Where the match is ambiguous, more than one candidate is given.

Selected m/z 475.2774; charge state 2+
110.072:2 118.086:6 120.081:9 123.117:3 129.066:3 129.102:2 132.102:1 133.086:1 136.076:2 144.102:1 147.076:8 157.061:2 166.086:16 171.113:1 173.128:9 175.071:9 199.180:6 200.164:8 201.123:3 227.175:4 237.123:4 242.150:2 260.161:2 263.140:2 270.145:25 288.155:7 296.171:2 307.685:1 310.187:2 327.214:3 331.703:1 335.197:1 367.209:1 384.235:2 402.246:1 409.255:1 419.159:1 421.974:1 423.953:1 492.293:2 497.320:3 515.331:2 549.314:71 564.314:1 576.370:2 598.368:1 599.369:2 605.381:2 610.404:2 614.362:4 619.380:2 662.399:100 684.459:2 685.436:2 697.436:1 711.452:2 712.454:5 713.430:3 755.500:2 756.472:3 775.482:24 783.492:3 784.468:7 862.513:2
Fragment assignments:
166.086	y1
237.123	y2
492.293	y4
549.314	y5
662.399	y6
331.703	y6++
775.482	y7
862.513	y8
175.071	b2
288.155	b3
614.362	b6
307.685	b6++
713.430	b7
784.468	b8
157.061	b2-H2O
270.145	b3-H2O
147.076	a2
260.161	a3
685.436	a7
756.472	a8
171.113	internal LG
173.128	internal SI-CO
199.180	internal IL-CO
201.123	internal SI
227.175	internal IL
327.214	internal LGR
384.235	internal GRVA
120.081	Imm-F
Call: SSILGRVAF - 99%
Mods: none
Share of listed intensity explained: 81%
Bond coverage: 8 of 8
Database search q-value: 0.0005
Protein match: 17-beta-hydroxysteroid dehydrogenase type 6 (HSD17B6, O14756)
Organism: Homo sapiens
Precursor neutral mass: 948.540 Da
Order not fixed by the main ion series: none

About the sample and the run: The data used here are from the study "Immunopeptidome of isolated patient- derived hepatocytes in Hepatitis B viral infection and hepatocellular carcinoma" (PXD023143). This sample is of Homo sapiens origin. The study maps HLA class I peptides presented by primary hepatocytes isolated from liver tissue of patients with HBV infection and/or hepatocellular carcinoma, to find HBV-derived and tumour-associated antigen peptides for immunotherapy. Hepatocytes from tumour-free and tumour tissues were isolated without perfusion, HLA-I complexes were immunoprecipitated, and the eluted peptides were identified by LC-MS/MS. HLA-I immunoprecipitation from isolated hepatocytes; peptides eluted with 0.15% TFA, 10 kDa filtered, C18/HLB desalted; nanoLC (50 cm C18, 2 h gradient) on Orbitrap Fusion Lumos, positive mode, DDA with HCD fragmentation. The sample: extract: HLA-I bound peptides (immunoprecipitation). Digestion: none; peptides measured without protease treatment. Mass spectrometer Orbitrap Fusion Lumos, fragmentation HCD.